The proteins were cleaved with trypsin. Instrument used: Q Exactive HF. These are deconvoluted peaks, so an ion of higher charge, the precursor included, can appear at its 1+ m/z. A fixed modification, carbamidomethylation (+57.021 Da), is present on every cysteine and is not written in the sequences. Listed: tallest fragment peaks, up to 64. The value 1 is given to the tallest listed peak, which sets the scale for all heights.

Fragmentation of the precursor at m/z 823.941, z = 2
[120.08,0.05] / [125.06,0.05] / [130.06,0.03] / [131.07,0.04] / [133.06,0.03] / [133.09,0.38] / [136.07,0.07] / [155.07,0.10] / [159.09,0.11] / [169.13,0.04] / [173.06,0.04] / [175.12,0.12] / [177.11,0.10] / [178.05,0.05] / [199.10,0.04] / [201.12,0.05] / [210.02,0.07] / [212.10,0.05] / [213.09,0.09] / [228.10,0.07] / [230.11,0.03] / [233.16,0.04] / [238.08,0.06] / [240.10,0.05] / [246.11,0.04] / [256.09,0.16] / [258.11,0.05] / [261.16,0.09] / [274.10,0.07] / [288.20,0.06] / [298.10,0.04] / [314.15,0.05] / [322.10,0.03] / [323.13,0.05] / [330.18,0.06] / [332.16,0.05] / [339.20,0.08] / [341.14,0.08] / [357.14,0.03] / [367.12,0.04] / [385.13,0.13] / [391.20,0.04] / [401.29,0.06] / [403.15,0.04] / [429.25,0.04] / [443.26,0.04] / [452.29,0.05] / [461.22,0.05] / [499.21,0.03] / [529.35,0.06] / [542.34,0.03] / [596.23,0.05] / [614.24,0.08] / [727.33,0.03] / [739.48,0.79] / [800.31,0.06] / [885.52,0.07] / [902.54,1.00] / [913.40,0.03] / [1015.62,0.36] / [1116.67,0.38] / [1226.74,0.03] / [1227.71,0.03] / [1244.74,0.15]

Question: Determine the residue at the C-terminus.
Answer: R (arginine).

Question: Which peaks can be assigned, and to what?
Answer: imm Y (136.07) | b2+ (173.06) | y1+ (175.12) | internal QT-H2O (212.10) | internal QT (230.11) | internal EQ-H2O (240.10) | a3+ (246.11) | b3-H2O+ (256.09) | internal EQ (258.11) | b3+ (274.10) | y2+ (288.20) | internal PIQ (339.20) | b4-H2O+ (385.13) | y3+ (401.29) | b4+ (403.15) | y7-NH3++ (443.26) | internal PIQI (452.29) | y4+ (529.35) | b6-H2O+ (614.24) | b7-H2O+ (727.33) | y6+ (739.48) | y7-NH3+ (885.52) | y7+ (902.54) | y8+ (1015.62) | y9+ (1116.67) | y10-NH3+ (1227.71) | y10+ (1244.74)

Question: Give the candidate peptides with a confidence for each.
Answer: DGTEQTIYPIQIIR
Probability: 0.99

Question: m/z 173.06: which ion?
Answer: The m/z 173.06 peak is b2+, meaning the first 2 residues (DG), charge 1+.